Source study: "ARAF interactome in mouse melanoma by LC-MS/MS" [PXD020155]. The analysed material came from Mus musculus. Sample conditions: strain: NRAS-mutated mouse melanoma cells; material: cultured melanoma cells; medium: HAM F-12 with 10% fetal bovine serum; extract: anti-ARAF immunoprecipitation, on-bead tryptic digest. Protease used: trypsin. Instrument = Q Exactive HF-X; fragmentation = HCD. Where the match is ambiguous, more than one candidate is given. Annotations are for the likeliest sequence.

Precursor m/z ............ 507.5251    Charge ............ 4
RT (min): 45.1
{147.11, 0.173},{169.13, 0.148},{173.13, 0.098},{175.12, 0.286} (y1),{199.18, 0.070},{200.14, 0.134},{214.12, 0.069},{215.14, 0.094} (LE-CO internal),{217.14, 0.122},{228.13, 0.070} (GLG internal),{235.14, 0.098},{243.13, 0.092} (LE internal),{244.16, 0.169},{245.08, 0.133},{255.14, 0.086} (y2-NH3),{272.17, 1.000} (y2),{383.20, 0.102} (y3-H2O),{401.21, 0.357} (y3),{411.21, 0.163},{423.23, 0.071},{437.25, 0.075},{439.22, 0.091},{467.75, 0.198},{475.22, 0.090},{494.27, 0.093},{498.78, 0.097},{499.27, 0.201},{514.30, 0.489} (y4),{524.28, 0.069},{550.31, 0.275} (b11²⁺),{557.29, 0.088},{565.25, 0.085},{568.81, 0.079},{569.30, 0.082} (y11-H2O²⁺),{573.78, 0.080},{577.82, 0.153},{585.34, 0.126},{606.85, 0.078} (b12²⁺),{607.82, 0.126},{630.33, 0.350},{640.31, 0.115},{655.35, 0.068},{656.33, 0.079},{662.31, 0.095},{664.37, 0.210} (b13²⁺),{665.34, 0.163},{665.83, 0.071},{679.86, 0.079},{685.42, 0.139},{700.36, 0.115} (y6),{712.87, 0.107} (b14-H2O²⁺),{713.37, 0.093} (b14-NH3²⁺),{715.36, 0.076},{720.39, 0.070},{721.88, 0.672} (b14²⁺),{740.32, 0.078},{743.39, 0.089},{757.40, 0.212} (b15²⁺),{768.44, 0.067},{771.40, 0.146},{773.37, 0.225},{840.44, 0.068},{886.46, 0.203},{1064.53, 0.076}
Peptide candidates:
#1 IGAHSHIRGLGLDDALEPR - good, 90%
Molecular formula: C87H143N29O27
Precursor mass error: +0.2 ppm
Share of listed intensity explained: 45%
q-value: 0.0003
From protein: RuvB-like 2 (Ruvbl2, Q9WTM5)
Protein positions: 22-40
Protein's organism: Mus musculus